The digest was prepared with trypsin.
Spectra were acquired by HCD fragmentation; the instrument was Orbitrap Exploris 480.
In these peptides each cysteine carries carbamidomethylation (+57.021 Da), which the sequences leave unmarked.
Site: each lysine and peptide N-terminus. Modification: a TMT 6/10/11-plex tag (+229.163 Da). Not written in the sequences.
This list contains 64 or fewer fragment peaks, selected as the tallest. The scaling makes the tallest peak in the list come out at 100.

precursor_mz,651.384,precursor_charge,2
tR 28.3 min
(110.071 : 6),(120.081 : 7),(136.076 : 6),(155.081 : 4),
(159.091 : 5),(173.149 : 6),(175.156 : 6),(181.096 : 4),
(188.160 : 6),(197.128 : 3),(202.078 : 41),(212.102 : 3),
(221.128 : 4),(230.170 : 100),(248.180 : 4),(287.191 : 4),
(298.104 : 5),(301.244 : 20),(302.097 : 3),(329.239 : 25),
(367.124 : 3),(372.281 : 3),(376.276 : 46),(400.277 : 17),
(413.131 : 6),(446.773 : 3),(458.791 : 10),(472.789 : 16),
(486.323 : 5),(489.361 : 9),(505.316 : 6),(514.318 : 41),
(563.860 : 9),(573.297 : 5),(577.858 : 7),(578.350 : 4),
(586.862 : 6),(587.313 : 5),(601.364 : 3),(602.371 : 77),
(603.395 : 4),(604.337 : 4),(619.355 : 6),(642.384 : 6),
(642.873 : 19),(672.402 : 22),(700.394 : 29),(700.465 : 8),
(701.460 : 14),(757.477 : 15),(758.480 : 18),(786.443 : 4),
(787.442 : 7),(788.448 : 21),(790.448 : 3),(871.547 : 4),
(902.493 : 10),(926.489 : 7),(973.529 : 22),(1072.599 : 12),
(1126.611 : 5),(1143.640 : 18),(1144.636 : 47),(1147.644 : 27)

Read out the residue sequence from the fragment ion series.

Neutral precursor mass: 1300.753 Da, from m/z 651.384 at charge 2+.

The y series goes from the C-terminus, and its starting value is water plus a proton (19.018):
y1 376.276: +357.258 = K(+229.16)
y2 505.316: +129.040 = E
y3 602.371: +97.055 = P
y4 788.448: +186.077 = W
y5 902.493: +114.045 = N
y6 973.529: +71.036 = A
Going from the last y ion to the whole peptide (MH+): 328.23 = V with the terminal +229.16

b series, read from the N-terminus, beginning at a proton (1.007):
b1 329.239: +328.232 = V with the terminal +229.16
b2 400.277: +71.038 = A
b3 514.318: +114.041 = N
b4 700.394: +186.076 = W
b6 926.489: +226.095 = a mass that would fit E + P
Last b -> MH+ - H2O (whole peptide): 357.26 = K(+229.16)

For the matched peptide, VANWPEK, the calculated mass is 1300.755 Da.

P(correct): 0.99
Annotated peaks:
- 376.276: y1 +K
- 505.316: y2 +E
- 602.371: y3 +P
- 788.448: y4 +W
- 902.493: y5 +N
- 973.529: y6 +A
- 329.239: b1 +V
- 400.277: b2 +A
- 514.318: b3 +N
- 700.394: b4 +W
- 926.489: b6 +PE
- 301.244: a1
- 372.281: a2
- 486.323: a3
- 672.402: a4
- 642.384: prec-H2O^2
- 642.873: prec-NH3^2
- 159.091: W immonium
- 230.170: cleaved tag